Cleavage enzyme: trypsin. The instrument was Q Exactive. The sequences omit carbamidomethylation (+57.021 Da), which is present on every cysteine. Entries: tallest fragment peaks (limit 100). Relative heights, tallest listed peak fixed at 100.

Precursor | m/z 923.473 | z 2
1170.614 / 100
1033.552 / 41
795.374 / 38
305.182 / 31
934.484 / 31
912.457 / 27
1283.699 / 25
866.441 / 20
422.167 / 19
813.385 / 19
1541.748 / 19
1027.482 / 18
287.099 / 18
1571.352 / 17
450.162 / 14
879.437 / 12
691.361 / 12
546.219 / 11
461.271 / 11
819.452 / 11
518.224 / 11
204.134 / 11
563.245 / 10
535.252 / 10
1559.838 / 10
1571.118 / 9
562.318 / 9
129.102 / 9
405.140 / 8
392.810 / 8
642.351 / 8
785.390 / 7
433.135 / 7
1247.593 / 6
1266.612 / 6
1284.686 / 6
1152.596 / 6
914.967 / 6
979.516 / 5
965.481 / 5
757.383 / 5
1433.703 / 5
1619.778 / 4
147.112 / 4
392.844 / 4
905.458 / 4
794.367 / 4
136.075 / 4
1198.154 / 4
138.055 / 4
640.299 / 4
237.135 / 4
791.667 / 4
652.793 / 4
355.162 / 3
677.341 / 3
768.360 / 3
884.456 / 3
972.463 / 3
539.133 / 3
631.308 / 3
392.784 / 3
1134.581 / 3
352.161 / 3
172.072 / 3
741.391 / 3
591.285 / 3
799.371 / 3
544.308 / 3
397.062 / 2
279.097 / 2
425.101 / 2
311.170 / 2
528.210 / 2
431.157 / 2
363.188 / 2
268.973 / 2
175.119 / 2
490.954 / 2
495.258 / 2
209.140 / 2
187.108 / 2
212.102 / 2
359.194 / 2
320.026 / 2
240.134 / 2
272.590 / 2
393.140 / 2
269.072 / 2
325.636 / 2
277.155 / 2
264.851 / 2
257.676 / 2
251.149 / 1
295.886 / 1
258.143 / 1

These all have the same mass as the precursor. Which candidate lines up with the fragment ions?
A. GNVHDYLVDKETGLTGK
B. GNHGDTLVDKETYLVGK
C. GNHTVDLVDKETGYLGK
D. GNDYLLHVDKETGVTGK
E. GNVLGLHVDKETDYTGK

D, sequence GNDYLLHVDKETGVTGK. The number of matched b and y ions is 6 for A, 4 for B, 3 for C, 21 for D and 5 for E.

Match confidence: 99%
Peaks accounted for:
1170.614: y11
1033.552: y10
795.374: b7-H2O
305.182: y3
934.484: y9
912.457: b8
1283.699: y12
422.167: a4
813.385: b7
1541.748: b14
1027.482: b9
287.099: b3
450.162: b4
691.361: y7
546.219: b5-NH3
461.271: y5
819.452: y8
204.134: y2
563.245: b5
535.252: a5
1559.838: y14
562.318: y6
129.102: y1-H2O
642.351: y12++
785.390: a7
433.135: b4-NH3
1266.612: b11-H2O
1152.596: y11-H2O
914.967: p-NH3++
147.112: y1
136.075: imm Y
237.135: int(HV)
884.456: a8
352.161: int(HVD)
172.072: b2
544.308: y6-H2O
279.097: int(DY)
209.140: int(HV-CO)
187.108: y2-NH3
359.194: int(KET)
240.134: int(KE-H2O)
393.140: int(NDY)
277.155: int(YL)
251.149: int(LH)
258.143: int(KE)